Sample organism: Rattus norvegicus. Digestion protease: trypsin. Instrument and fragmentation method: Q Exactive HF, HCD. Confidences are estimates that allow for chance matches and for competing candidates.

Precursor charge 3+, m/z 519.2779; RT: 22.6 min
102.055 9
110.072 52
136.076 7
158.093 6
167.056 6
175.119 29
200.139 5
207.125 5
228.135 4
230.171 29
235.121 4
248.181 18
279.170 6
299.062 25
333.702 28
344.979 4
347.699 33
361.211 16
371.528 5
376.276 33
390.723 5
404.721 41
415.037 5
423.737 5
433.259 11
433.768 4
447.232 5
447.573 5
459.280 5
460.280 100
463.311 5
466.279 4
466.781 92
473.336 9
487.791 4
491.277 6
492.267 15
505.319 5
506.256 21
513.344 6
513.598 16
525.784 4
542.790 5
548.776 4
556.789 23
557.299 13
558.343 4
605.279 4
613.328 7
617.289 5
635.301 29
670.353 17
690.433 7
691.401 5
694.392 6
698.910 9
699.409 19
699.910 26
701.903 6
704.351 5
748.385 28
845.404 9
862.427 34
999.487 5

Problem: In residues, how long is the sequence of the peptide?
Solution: It contains 11 residues.

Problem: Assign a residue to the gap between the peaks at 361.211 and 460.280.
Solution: For a gap of 99.069, the match is valine (V), with residue mass 99.068.

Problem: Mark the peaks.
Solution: 102.055 is imm E; 110.072 is imm H; 158.093 is y1-NH3; 175.119 is y1; 200.139 is int. NL-CO; 207.125 is int. PH-CO; 228.135 is int. NL; 230.171 is intact tag; 235.121 is int. PH; 347.699 is b4++; 361.211 is b1; 404.721 is b5++; 460.280 is b2; 506.256 is y4; 513.598 is precursor-NH3+++; 525.784 is b7++; 548.776 is y9++; 617.289 is y5-H2O; 635.301 is y5; 694.392 is b4; 748.385 is y6; 845.404 is y7-NH3; 862.427 is y7; 999.487 is y8

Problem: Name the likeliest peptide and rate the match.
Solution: [TMT6plex]-MVPHNLETTER
Posterior probability: 0.99

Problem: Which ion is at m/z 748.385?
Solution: What appears at m/z 748.385 is y6, namely the last 6 residues (LETTER), charge 1+.

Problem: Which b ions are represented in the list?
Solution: b1, b2, b4, b5 and b7.

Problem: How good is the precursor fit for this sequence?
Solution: Error in ppm: +5.9 (calculated m/z 519.2748).

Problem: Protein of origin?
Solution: Sister chromatid cohesion protein PDS5 homolog B (Pds5b, Q6TRW4), residues 463 to 473; the same sequence is also encoded elsewhere (other genes: 1).